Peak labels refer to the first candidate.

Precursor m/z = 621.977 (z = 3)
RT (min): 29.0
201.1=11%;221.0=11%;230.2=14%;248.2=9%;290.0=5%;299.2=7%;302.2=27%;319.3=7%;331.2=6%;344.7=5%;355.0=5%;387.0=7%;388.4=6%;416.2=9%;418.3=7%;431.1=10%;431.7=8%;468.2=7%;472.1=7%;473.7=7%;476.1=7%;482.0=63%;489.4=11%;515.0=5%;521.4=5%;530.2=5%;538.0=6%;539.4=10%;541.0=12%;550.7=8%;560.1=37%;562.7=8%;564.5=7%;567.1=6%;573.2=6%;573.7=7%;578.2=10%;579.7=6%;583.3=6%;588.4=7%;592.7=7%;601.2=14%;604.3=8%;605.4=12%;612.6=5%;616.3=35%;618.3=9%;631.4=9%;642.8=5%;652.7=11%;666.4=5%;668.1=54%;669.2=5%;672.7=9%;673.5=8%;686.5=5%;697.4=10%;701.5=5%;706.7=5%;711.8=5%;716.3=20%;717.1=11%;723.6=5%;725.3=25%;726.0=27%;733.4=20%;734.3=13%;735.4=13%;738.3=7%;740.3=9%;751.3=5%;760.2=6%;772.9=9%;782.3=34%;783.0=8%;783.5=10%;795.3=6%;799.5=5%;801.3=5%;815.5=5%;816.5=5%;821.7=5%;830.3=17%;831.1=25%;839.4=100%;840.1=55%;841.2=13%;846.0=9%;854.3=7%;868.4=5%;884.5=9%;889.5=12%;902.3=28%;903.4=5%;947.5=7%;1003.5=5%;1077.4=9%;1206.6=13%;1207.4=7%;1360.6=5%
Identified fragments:
248.2 → y2+ +TK
319.3 → y3+ +A
418.3 → y4+ +V
489.4 → y5+ +A
604.3 → y6+ +D
733.4 → y7+ +E
431.1 → y8++ +K
482.0 → y9++ +T
1077.4 → y10+ +D
539.4 → y10++
1206.6 → y11+ +E
668.1 → y12++ +K
725.3 → y13++ +D
782.3 → y14++ +L
839.4 → y15++ +D
560.1 → y15+++
530.2 → b5+
902.3 → b8+ +KED
1003.5 → b9+ +T
230.2 → y2-H2O+
302.2 → b3+ or y3-NH3+
716.3 → y7-NH3+ or y13-H2O++
616.3 → p-H2O+++
903.4 → b8+ iso1
Putative peptide: SVDLDKEDTKEDAVATK (high, 99%)
Mods: none
Elemental formula: C77H130N20O33
Calculated mass: 1862.9109 Da
Bond coverage: 14 of 16
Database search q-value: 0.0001

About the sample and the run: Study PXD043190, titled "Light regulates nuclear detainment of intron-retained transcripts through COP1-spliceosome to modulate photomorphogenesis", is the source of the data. The sample was taken from Arabidopsis thaliana. Sample details: genotype: DCS5 overexpression (YFP tag); treatment: immunoprecipitation bait DCS5 (YFP tag). Peptides were produced with trypsin as the protease. Setup: Orbitrap Fusion, HCD. Fragments were measured at unit resolution, so match them within 0.5 m/z.